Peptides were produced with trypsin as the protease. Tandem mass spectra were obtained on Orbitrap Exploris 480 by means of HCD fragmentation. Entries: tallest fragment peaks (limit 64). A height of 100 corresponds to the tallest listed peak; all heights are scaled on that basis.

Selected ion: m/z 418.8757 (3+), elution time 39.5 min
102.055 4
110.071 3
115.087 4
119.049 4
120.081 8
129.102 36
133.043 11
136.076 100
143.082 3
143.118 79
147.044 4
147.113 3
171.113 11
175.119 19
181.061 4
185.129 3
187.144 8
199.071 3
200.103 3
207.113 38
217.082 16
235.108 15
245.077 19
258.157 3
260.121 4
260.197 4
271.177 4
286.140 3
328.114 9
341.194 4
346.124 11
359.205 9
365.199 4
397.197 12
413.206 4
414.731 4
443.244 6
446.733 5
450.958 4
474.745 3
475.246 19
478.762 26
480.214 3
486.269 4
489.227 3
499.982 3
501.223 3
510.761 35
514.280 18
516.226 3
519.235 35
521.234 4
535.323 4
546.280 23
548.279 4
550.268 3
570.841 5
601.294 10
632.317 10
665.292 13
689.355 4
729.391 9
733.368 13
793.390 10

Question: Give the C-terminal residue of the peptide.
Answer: Arginine (R).

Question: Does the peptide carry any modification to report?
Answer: Yes; oxidation on M8.

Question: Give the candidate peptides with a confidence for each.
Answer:
1. YAAGVKDM(+15.99)LDR (prob. 0.99)

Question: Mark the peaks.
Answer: 136.076 is imm. Y, 175.119 is y1, 200.103 is int AAG, 207.113 is a2, 235.108 is b2, 365.199 is y6-CH4SO++, 397.197 is y6++, 413.206 is parent-NH3+++, 414.731 is y7-CH4SO++, 443.244 is y8-CH4SO++, 446.733 is y7++, 475.246 is y8++, 478.762 is y9-CH4SO++, 486.269 is y4-CH4SO, 510.761 is y9++, 514.280 is y10-CH4SO++, 546.280 is y10++, 550.268 is y4, 601.294 is y5-CH4SO, 665.292 is y5, 729.391 is y6-CH4SO, 793.390 is y6